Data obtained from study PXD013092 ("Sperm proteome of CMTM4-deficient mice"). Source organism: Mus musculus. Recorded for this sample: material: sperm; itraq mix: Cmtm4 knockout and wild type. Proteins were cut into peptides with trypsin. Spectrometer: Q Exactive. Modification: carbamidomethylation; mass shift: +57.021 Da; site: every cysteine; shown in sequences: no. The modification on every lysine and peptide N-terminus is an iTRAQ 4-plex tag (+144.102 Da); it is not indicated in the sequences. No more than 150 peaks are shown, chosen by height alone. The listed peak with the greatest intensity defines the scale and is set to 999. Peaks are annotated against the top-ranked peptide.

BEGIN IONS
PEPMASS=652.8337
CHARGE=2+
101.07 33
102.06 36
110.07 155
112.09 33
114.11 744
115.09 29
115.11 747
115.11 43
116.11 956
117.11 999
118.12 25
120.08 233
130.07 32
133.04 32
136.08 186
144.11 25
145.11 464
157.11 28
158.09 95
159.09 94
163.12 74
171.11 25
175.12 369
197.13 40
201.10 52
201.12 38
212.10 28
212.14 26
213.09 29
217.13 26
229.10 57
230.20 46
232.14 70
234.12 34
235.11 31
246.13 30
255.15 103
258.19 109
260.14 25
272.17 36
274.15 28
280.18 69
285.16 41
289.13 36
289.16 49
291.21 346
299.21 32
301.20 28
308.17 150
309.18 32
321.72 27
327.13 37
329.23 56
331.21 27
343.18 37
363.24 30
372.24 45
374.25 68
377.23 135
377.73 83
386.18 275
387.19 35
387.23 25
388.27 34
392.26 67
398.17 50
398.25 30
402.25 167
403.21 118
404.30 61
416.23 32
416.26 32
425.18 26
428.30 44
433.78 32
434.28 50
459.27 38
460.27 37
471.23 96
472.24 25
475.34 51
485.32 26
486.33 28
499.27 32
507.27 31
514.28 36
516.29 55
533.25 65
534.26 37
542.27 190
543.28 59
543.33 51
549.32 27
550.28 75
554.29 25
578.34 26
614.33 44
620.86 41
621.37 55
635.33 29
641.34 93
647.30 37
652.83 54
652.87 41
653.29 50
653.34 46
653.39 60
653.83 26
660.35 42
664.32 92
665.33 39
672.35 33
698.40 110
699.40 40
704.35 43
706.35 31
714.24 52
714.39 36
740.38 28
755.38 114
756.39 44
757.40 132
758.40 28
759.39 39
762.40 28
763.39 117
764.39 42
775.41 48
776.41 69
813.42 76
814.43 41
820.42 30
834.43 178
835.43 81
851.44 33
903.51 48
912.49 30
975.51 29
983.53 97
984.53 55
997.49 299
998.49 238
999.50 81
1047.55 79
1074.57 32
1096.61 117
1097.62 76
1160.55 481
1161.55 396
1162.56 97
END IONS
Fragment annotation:
112.09: Imm-R-NH3
114.11: reporter
115.11: reporter
115.11: reporter
116.11: reporter
117.11: reporter
118.12: reporter iso1
120.08: Imm-F
136.08: Imm-Y
145.11: cleaved tag
157.11: y1-H2O
158.09: y1-NH3
175.12: y1
280.18: a1
285.16: internal AVN
289.13: y2-NH3
308.17: b1
309.18: b1 iso1
386.18: y3-NH3
387.19: y3-NH3 iso1
403.21: y3
471.23: b2
472.24: b2 iso1
514.28: a3
533.25: y4-NH3
534.26: y4-NH3 iso1
542.27: b3
543.28: b3 iso1
550.28: y4
641.34: b4
647.30: y5-NH3
652.83: p^2
653.34: p^2 iso1
664.32: y5
665.33: y5 iso1
755.38: b5
756.39: b5 iso1
763.39: y6
764.39: y6 iso1
834.43: y7
835.43: y7 iso1
997.49: y8
998.49: y8 iso1
999.50: y8 iso2
Interpretation: YYAVNFPMR (0.99)
Modified residues: only the fixed ones; Molecular formula: C59[13C]3H89N14[15N]O14S; Error: +1.8 ppm; Cleavages seen: 7 of 8; Protein match: Histone deacetylase 2 (Hdac2, P70288); Protein positions: 222-230; Protein's organism: Mus musculus; Order not shown by the fragments: P7-M8